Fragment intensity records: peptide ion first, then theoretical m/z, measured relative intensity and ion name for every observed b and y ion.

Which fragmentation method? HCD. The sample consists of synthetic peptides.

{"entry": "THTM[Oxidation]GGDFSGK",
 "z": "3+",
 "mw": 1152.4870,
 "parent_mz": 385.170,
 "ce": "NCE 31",
 "Mz": [146.087, 147.113, 170.584, 204.134, 219.621, 239.114, 244.102, 272.613, 277.134, 291.166, 301.124, 334.156, 340.162, 358.637, 407.674, 438.235, 458.197, 487.197, 526.727, 544.218, 553.262, 601.240, 610.283, 667.305, 716.267, 814.340, 863.335],
 "RelativeIntensity": [2.9, 40.0, 2.7, 53.6, 12.7, 42.7, 21.1, 7.4, 0.7, 100.0, 13.1, 4.0, 26.6, 7.3, 2.0, 62.0, 2.1, 10.6, 1.1, 14.1, 59.7, 6.4, 16.9, 27.0, 23.3, 1.1, 1.4],
 "ann": ["y_3^2", "y_1", "b_3^2", "y_2", "y_4^2", "b_2", "b_4^2", "b_5^2", "y_5^2", "y_3", "b_6^2", "y_7^2", "b_3", "b_7^2", "y_8^2", "y_4", "y_9^2", "b_4", "y_10^2", "b_5", "y_5", "b_6", "y_6", "y_7", "b_7", "y_8", "b_8"]}

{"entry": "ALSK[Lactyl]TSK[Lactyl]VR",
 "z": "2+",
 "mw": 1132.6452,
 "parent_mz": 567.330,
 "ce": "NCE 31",
 "Mz": [175.119, 185.128, 272.160, 274.187, 431.753, 474.303, 475.269, 531.811, 561.336, 573.324, 662.383, 862.499, 949.531, 1062.615],
 "RelativeIntensity": [50.5, 61.7, 27.1, 19.4, 11.8, 6.2, 5.5, 13.5, 25.3, 9.4, 100.0, 28.0, 58.4, 0.8],
 "ann": ["y_1", "b_2", "b_3", "y_2", "y_6^2", "y_3", "y_7^2", "y_8^2", "y_4", "b_5", "y_5", "y_6", "y_7", "y_8"]}

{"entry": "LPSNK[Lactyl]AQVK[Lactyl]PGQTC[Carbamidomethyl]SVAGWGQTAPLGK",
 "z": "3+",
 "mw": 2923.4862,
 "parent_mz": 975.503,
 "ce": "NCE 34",
 "Mz": [147.113, 159.113, 204.134, 211.144, 298.176, 317.218, 406.219, 412.219, 414.271, 455.753, 479.261, 485.308, 586.356, 612.335, 683.372, 714.414, 747.402, 771.436, 811.431, 910.499, 957.515, 1008.004, 1014.537, 1085.574, 1110.615, 1184.642, 1264.690, 1271.674, 1392.748],
 "RelativeIntensity": [5.8, 0.6, 29.1, 6.3, 2.3, 7.1, 1.3, 3.4, 100.0, 0.8, 0.8, 18.8, 13.2, 9.1, 9.3, 3.3, 2.2, 25.9, 15.3, 28.1, 9.6, 1.4, 35.8, 31.4, 42.7, 5.0, 2.0, 6.3, 2.8],
 "ann": ["y_1", "y_3^2", "y_2", "b_2", "b_3", "y_3", "b_7^2", "b_4", "y_4", "b_8^2", "y_9^2", "y_5", "y_6", "b_5", "b_6", "y_7", "b_13^2", "y_8", "b_7", "b_8", "y_9", "y_19^2", "y_10", "y_11", "b_9", "y_12", "b_11", "y_13", "b_12"]}

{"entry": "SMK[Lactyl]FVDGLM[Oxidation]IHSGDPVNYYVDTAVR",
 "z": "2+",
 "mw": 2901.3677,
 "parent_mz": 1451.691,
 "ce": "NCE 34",
 "Mz": [175.119, 345.224, 419.196, 446.272, 561.299, 823.431, 846.902, 986.494, 1100.537, 1296.658, 1468.707, 1555.739, 1692.798, 1805.882],
 "RelativeIntensity": [25.6, 10.6, 19.2, 40.9, 21.0, 19.8, 10.1, 11.8, 13.8, 100.0, 19.9, 27.9, 31.5, 12.4],
 "ann": ["y_1", "y_3", "b_3", "y_4", "y_5", "y_7", "y_15^2", "y_8", "y_9", "y_11", "y_13", "y_14", "y_15", "y_16"]}

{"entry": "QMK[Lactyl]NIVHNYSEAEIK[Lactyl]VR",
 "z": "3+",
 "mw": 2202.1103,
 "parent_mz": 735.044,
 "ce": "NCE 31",
 "Mz": [175.119, 260.106, 274.187, 294.197, 460.222, 462.242, 474.303, 502.275, 519.263, 574.265, 583.806, 587.388, 687.349, 709.357, 716.430, 758.891, 786.418, 787.467, 815.433, 872.455, 916.510, 972.513, 1003.542, 1166.605, 1280.648, 1417.707, 1516.775, 1616.737],
 "RelativeIntensity": [100.0, 16.6, 15.4, 1.6, 8.4, 22.4, 24.4, 10.4, 20.3, 7.6, 4.0, 64.1, 6.8, 18.7, 71.7, 2.6, 8.5, 77.6, 2.9, 20.6, 19.2, 16.5, 43.5, 32.2, 17.6, 22.3, 1.1, 2.2],
 "ann": ["y_1", "b_2", "y_2", "y_4^2", "b_3", "b_7^2", "y_3", "y_8^2", "b_8^2", "b_4", "y_9^2", "y_4", "b_5", "y_11^2", "y_5", "y_12^2", "b_6", "y_6", "y_13^2", "y_14^2", "y_7", "y_15^2", "y_8", "y_9", "y_10", "y_11", "y_12", "b_13"]}

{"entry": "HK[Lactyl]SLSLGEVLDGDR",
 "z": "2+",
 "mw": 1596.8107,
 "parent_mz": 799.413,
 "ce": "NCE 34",
 "Mz": [175.119, 338.182, 347.167, 425.214, 462.194, 538.298, 674.347, 860.411, 924.479, 973.495, 1060.527, 1173.611, 1251.658, 1260.643, 1460.759],
 "RelativeIntensity": [73.4, 71.4, 47.3, 10.5, 5.9, 6.8, 11.5, 30.5, 7.0, 12.7, 27.3, 13.2, 11.6, 100.0, 26.0],
 "ann": ["y_1", "b_2", "y_3", "b_3", "y_4", "b_4", "y_6", "y_8", "b_8", "y_9", "y_10", "y_11", "b_11", "y_12", "y_13"]}

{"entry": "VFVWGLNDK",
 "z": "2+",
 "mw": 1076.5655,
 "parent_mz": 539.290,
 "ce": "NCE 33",
 "Mz": [147.113, 247.144, 262.140, 376.183, 489.267, 546.288, 732.367, 816.440, 831.436, 978.504],
 "RelativeIntensity": [72.9, 100.0, 13.0, 30.3, 14.4, 65.8, 98.5, 24.3, 65.1, 69.5],
 "ann": ["y_1", "b_2", "y_2", "y_3", "y_4", "y_5", "y_6", "b_7", "y_7", "y_8"]}

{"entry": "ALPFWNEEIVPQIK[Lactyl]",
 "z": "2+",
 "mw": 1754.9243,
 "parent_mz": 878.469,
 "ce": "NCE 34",
 "Mz": [185.128, 282.181, 429.250, 615.329, 664.348, 786.409, 898.524, 1027.567, 1141.610, 1327.689, 1474.758, 1571.810],
 "RelativeIntensity": [22.4, 21.9, 5.8, 8.8, 3.6, 27.3, 43.0, 46.7, 100.0, 97.1, 23.4, 18.5],
 "ann": ["b_2", "b_3", "b_4", "b_5", "y_10^2", "y_12^2", "y_7", "y_8", "y_9", "y_10", "y_11", "y_12"]}

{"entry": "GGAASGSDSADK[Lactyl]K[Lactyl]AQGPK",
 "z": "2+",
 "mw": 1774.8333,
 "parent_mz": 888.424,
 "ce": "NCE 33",
 "Mz": [115.050, 147.113, 186.087, 244.166, 257.124, 301.187, 344.156, 429.246, 500.283, 700.399, 900.515, 1015.542, 1086.579, 1173.611, 1288.638, 1375.670, 1432.691, 1519.724],
 "RelativeIntensity": [15.2, 16.7, 100.0, 37.7, 30.2, 78.5, 21.8, 44.4, 94.2, 62.3, 65.8, 84.5, 55.2, 81.2, 51.8, 51.6, 81.0, 68.4],
 "ann": ["b_2", "y_1", "b_3", "y_2", "b_4", "y_3", "b_5", "y_4", "y_5", "y_6", "y_7", "y_8", "y_9", "y_10", "y_11", "y_12", "y_13", "y_14"]}

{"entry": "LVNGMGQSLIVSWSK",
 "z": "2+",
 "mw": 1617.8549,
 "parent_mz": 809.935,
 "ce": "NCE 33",
 "Mz": [147.113, 213.160, 234.145, 327.203, 384.224, 420.224, 507.256, 606.325, 700.345, 719.409, 787.377, 832.493, 900.461, 919.525, 1047.583, 1104.605, 1235.645, 1292.667, 1406.710],
 "RelativeIntensity": [19.9, 51.6, 52.8, 15.9, 21.6, 43.5, 100.0, 73.6, 3.9, 39.8, 6.2, 22.0, 4.5, 63.5, 14.7, 99.0, 20.1, 28.9, 45.6],
 "ann": ["y_1", "b_2", "y_2", "b_3", "b_4", "y_3", "y_4", "y_5", "b_7", "y_6", "b_8", "y_7", "b_9", "y_8", "y_9", "y_10", "y_11", "y_12", "y_13"]}

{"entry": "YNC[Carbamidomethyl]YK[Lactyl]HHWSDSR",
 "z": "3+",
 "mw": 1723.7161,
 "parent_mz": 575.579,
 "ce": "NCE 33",
 "Mz": [175.119, 262.151, 278.114, 377.178, 394.178, 462.707, 464.210, 562.765, 644.297, 650.289, 787.348, 924.407, 1124.523],
 "RelativeIntensity": [16.4, 100.0, 17.2, 2.3, 8.9, 17.7, 17.2, 13.1, 16.3, 35.2, 34.7, 27.8, 4.5],
 "ann": ["y_1", "y_2", "b_2", "y_3", "y_6^2", "y_7^2", "y_4", "y_8^2", "y_9^2", "y_5", "y_6", "y_7", "y_8"]}

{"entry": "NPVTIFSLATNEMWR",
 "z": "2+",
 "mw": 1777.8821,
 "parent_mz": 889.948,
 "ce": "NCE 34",
 "Mz": [175.119, 212.103, 311.171, 361.198, 412.219, 492.239, 525.303, 621.281, 672.372, 735.324, 759.404, 836.372, 907.409, 1020.493, 1107.525, 1254.594, 1367.678, 1468.725, 1567.794],
 "RelativeIntensity": [13.5, 26.8, 44.2, 6.0, 22.5, 9.4, 3.7, 4.0, 2.3, 7.2, 0.7, 19.1, 38.8, 24.3, 58.1, 100.0, 39.3, 64.3, 8.6],
 "ann": ["y_1", "b_2", "b_3", "y_2", "b_4", "y_3", "b_5", "y_4", "b_6", "y_5", "b_7", "y_6", "y_7", "y_8", "y_9", "y_10", "y_11", "y_12", "y_13"]}

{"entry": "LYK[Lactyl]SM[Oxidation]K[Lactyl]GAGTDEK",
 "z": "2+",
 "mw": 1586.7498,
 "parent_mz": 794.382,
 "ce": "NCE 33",
 "Mz": [147.113, 276.155, 277.155, 391.182, 477.271, 492.230, 512.734, 549.251, 564.303, 620.289, 656.308, 656.808, 677.310, 711.338, 737.840, 877.426, 1024.462, 1111.494, 1311.610, 1312.609, 1474.673],
 "RelativeIntensity": [21.8, 40.1, 23.5, 21.7, 55.0, 11.6, 5.6, 54.4, 6.6, 29.4, 13.0, 15.0, 97.6, 4.1, 6.1, 50.2, 27.1, 100.0, 34.7, 33.2, 3.2],
 "ann": ["y_1", "y_2", "b_2", "y_3", "b_3", "y_4", "y_9^2", "y_5", "b_4", "y_6", "y_11^2", "b_11^2", "y_7", "b_5", "y_12^2", "y_8", "y_9", "y_10", "y_11", "b_11", "y_12"]}

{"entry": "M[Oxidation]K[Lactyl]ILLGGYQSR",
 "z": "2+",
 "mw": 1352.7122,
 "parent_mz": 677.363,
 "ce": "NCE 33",
 "Mz": [175.119, 262.151, 348.159, 390.210, 390.704, 461.243, 553.273, 574.327, 610.294, 667.316, 687.411, 780.400, 801.454, 893.484, 1006.568, 1206.684],
 "RelativeIntensity": [6.5, 3.4, 55.6, 3.3, 0.5, 53.6, 2.4, 11.9, 10.7, 78.9, 1.5, 61.5, 0.4, 100.0, 63.5, 4.9],
 "ann": ["y_1", "y_2", "b_2", "y_3", "y_7^2", "b_3", "y_4", "b_4", "y_5", "y_6", "b_5", "y_7", "b_7", "y_8", "y_9", "y_10"]}